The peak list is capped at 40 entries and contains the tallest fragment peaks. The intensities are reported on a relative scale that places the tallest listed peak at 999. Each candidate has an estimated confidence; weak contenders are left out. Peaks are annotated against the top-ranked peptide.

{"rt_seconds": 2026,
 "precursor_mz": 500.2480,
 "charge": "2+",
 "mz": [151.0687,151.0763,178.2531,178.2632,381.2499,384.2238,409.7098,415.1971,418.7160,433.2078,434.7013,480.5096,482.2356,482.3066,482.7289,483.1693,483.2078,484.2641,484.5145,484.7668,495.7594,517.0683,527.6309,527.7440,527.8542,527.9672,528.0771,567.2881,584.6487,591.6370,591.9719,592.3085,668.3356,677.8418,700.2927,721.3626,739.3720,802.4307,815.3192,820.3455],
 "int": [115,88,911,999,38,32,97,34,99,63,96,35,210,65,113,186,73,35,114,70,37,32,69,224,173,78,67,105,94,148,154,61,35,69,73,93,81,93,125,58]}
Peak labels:
567.2881: y5
668.3356: y6
739.3720: y7
418.7160: y8++
433.2078: b4
434.7013: b8++
721.3626: y7-H2O
409.7098: y8-H2O++
415.1971: b4-H2O
First choice: YPATPNHSL, 90%
Formula: C45H66N12O14; Error: -0.7 ppm; Share of listed intensity explained: 13%; Backbone bonds with an ion: 5 of 8; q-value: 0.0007; From protein: Actin-binding protein WASF3 (WASF3, Q9UPY6); Position in protein: 250-258; Observed mass: 998.481 Da; Order not fixed by the main ion series: P5-S8

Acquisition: Sample: Homo sapiens. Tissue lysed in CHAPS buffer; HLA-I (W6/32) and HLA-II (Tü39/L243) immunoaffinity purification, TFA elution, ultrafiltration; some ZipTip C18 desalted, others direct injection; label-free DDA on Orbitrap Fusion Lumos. Sample details: material: brain tumor tissue; clinical group: medulloblastoma; extract: HLA class I immunoprecipitation (W6/32). Undigested sample; no protease applied. Data were collected with CID fragmentation on Orbitrap Fusion Lumos.